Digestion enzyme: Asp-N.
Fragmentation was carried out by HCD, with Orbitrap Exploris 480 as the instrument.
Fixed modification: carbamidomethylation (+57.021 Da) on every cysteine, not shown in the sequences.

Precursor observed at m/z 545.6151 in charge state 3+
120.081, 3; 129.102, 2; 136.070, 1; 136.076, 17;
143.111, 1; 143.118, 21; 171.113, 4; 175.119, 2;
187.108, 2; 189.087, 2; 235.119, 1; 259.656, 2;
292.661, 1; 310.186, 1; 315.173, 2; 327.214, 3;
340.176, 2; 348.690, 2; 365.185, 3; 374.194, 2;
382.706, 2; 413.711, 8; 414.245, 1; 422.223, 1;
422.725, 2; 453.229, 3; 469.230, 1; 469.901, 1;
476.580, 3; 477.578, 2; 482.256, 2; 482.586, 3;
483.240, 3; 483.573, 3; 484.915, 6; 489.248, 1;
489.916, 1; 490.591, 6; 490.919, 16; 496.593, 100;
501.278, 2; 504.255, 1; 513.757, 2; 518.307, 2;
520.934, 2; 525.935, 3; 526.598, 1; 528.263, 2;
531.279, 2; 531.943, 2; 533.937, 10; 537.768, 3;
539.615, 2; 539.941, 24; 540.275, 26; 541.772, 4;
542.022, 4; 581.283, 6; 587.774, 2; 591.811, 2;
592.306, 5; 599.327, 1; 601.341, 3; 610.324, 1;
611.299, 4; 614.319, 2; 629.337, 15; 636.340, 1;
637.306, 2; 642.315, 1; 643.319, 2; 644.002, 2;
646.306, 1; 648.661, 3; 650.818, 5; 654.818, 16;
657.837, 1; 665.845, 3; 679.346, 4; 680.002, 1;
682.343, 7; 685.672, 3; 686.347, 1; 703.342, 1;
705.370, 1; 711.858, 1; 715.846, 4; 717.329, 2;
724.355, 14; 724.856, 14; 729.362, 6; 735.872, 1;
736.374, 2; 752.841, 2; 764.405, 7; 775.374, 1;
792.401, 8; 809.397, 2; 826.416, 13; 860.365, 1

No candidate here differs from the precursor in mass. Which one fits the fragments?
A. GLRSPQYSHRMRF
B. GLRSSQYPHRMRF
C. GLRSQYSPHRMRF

(B)
The b and y ion matches total 8 for A, 13 for B and 11 for C.

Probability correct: 0.99
Peak identities: p-NH3³⁺ 13C = 540.275, p-NH3³⁺ = 539.941, a2 = 143.118, immonium Y = 136.076, y10²⁺ = 654.818, b6 = 629.337, y11-NH3²⁺ 13C = 724.856, y11-NH3²⁺ = 724.355, y6-NH3 = 826.416, b7 = 792.401, y6-NH3²⁺ = 413.711, a7 = 764.405, y5-NH3 = 729.362, y4-NH3 = 592.306, b2 = 171.113, y9²⁺ = 611.299, immonium F = 120.081, b3 = 327.214, a6 = 601.341, y3 = 453.229, y5-NH3²⁺ = 365.185, b10²⁺ = 591.811, b5 = 501.278, p-H2O³⁺ = 539.615, b6²⁺ = 315.173, b9²⁺ = 513.757, y6²⁺ = 422.223, b4 = 414.245, y10-NH3²⁺ = 646.306, b3-NH3 = 310.186, b7-NH3 = 775.374